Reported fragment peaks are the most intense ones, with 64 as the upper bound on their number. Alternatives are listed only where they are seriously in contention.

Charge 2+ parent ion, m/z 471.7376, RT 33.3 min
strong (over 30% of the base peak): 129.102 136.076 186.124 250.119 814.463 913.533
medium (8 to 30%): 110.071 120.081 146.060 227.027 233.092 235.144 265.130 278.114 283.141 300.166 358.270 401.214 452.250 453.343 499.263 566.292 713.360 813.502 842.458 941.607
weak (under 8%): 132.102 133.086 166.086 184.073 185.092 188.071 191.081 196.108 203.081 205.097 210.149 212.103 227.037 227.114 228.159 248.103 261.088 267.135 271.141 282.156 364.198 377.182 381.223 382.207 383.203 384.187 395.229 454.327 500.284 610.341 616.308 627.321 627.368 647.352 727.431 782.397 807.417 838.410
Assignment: NYVNGKTF 99%
Modifications: none | Theoretical neutral mass: 941.4607 Da | Error: -0.0 ppm | Intensity explained: 33% | From protein: Proteasome subunit alpha type-2 (PSMA2, P25787) | Residues: 166-173 | Observed mass: 941.461 Da | Order taken from the database: N1-Y2
Peak labels:
| m/z | ion |
|---|---|
| 250.119 | a_2 |
| 136.076 | imm. Y |
| 401.214 | int(NGKT) |
| 120.081 | imm. F |
| 300.166 | int(NGK) |
| 278.114 | b_2 |
| 452.250 | y_4 |
| 566.292 | y_5 |
| 166.086 | y_1 |
| 267.135 | y_2 |
| 271.141 | int(VNG) |
| 377.182 | b_3 |
| 261.088 | b_2-NH3 |
| 395.229 | y_3 |
| 647.352 | y_6-H2O |

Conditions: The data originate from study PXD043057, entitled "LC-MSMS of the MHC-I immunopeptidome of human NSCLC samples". The sample was obtained from Homo sapiens. Conditions of this sample: material: lung tumor tissue; clinical group: non-small cell lung carcinoma; extract: MHC class I immunoprecipitation (W6/32), eluted peptides. Protease treatment was omitted before the peptides were measured. The mass spectrometer was orbitrap.